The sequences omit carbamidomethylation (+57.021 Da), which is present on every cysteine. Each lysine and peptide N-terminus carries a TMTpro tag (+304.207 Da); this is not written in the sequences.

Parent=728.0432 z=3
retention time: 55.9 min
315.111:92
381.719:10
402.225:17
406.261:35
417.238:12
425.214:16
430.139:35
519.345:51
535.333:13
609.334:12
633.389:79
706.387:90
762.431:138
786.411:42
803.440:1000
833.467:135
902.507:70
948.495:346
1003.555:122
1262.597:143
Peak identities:
* 402.225 = y7++
* 406.261 = b1
* 425.214 = y3
* 519.345 = b2
* 535.333 = internal PPAIR
* 609.334 = y5
* 633.389 = b3
* 706.387 = y6
* 762.431 = b4
* 786.411 = y7-NH3
* 803.440 = y7
* 833.467 = b5
* 902.507 = y8
* 948.495 = b6
* 1003.555 = y9
* 1262.597 = b9-H2O
Proposed sequence: TLNEADCATVPPAIRSY (99%)
Modifications: only the fixed ones
Formula: C88[13C]7H153N23[15N]2O31S
Monoisotopic mass: 2181.1061 Da
Share of listed intensity explained: 94%
Bond coverage: 12 of 16
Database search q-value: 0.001
Protein's organism: Homo sapiens

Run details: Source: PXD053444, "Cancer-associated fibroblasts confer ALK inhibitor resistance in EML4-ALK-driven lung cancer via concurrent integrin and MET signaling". The sample analysed here came from Homo sapiens. Recorded for this sample: run type: fraction series; extract: whole proteome (no phospho-enrichment); tmt channels: vehicle (DMSO) or ALK inhibitor (AL1), monoculture or coculture with fibroblasts, 4 replicates each; fraction: 09. The peptides come from proteins digested with trypsin. The measurements were made on Q Exactive.